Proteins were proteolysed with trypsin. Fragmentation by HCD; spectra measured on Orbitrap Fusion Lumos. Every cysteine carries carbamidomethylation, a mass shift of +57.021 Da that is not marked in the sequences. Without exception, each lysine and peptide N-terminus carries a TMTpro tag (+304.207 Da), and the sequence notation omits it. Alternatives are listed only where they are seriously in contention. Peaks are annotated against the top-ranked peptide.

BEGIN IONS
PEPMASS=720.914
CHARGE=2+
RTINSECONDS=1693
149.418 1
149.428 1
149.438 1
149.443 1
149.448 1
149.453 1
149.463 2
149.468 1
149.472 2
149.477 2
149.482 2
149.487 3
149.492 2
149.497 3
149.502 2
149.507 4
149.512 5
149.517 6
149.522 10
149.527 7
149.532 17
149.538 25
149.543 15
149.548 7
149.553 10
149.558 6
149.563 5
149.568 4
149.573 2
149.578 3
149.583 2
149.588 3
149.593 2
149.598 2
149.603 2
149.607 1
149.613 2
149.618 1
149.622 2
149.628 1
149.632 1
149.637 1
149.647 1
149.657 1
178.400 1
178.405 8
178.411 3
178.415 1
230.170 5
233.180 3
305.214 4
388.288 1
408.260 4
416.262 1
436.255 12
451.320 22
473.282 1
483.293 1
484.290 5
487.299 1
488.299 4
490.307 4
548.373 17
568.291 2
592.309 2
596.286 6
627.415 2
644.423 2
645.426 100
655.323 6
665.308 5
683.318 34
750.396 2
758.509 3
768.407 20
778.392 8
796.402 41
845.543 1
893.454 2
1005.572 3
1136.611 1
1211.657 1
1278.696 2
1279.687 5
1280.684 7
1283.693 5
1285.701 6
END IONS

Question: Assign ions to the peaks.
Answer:
m/z 305.21: cleaved tag
m/z 408.26: a1
m/z 436.26: b1
m/z 451.32: y1
m/z 548.37: y2
m/z 568.29: a2
m/z 596.29: b2
m/z 627.42: y3-18
m/z 645.43: y3
m/z 655.32: a3
m/z 665.31: b3-18
m/z 683.32: b3
m/z 758.51: y4
m/z 768.41: a4
m/z 778.39: b4-18
m/z 796.40: b4
m/z 845.54: y5
m/z 893.45: b5
m/z 1005.57: y6

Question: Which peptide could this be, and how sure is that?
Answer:
  MCSIPPK - very high, 99%

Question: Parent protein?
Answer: Calcium-regulated heat-stable protein 1 (CARHSP1, Q9Y2V2), residues 111 to 117.